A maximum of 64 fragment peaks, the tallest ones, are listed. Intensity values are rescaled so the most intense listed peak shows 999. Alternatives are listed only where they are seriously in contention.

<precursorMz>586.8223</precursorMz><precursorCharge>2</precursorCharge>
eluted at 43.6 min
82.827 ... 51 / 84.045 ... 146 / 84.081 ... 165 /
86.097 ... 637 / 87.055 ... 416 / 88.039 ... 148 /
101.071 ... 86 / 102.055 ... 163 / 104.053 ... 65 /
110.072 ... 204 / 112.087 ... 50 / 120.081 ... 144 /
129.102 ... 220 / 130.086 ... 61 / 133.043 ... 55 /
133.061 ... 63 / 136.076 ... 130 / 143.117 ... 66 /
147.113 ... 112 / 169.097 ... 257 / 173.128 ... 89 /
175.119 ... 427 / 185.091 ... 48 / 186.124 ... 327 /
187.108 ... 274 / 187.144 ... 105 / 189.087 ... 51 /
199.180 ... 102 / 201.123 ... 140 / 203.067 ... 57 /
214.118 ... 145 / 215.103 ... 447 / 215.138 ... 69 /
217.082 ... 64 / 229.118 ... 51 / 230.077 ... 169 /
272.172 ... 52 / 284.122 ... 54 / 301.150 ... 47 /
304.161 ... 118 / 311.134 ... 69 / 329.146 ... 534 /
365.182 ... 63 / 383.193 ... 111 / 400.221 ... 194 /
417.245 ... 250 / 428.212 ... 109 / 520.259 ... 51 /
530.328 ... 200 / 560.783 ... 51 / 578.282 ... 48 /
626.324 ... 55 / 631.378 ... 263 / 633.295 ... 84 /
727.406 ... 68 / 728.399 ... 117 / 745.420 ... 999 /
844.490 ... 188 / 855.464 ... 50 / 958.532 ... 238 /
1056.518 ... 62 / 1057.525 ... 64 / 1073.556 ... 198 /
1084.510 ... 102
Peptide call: VDNVNTIIER
Estimated confidence: 99%
Modified residues: none; Formula: C49H85N15O18; Organism: Mus musculus; Observed mass: 1171.630 Da
Fragment annotation:
745.420  y6
86.097  immonium L/I
329.146  b3
215.103  b2
175.119  y1
87.055  immonium N
186.124  int NV-CO
187.108  a2
631.378  y5
417.245  y3
958.532  y8
530.328  y4
1073.556  y9
400.221  y3-NH3
844.490  y7
230.077  int DN
102.055  immonium E
88.039  immonium D
84.045  immonium E-H2O
214.118  int NV
304.161  y2
728.399  y6-NH3
428.212  b4
187.144  int TI-CO
215.138  int TI
311.134  b3-H2O
727.406  y6-H2O
112.087  immonium R-NH3
301.150  a3

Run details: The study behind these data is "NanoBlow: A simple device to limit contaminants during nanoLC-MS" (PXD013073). organism=Mus musculus. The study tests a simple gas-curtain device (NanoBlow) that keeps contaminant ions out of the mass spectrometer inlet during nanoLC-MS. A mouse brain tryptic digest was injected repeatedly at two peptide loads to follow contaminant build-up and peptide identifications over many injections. Sample details: material: brain tryptic digest; dose: 100 ng peptide injected. For digestion, trypsin was used. Instrument: Q Exactive; fragmentation: HCD.